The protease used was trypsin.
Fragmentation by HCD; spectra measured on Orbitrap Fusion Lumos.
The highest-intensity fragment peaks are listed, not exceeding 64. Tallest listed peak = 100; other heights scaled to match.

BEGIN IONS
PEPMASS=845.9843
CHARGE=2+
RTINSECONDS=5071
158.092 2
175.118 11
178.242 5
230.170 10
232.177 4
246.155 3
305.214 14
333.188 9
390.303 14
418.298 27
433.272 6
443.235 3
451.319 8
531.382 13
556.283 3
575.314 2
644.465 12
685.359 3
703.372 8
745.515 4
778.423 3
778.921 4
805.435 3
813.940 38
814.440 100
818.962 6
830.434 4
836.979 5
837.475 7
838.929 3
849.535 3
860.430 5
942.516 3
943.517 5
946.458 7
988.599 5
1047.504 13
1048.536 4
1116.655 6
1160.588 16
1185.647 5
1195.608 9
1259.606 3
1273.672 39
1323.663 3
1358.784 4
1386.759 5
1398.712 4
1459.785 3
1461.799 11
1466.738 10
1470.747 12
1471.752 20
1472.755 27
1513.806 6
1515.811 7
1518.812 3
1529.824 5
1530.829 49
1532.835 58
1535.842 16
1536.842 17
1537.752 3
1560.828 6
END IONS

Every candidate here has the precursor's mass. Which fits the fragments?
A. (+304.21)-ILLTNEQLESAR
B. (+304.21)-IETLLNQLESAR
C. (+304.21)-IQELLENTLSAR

A, that is, (+304.21)-ILLTNEQLESAR.

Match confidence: firm, 99%
Assigned peaks: {"y1 +R": 175.118, "y2 +A": 246.155, "y3 +S": 333.188, "y5 +LE": 575.314, "y6 +Q": 703.372, "y8 +NE": 946.458, "y9 +T": 1047.504, "y10 +L": 1160.588, "y11 +L": 1273.672, "b1 +(+304.21)-I": 418.298, "b2 +L": 531.382, "b3 +L": 644.465, "b4 +T": 745.515, "b6 +NE": 988.599, "b7 +Q": 1116.655, "b9 +LE": 1358.784, "y1-NH3": 158.092, "y6-H2O": 685.359, "a1": 390.303, "precursor-H2O(2+)": 836.979, "precursor-NH3(2+)": 837.475, "whole tag": 305.214}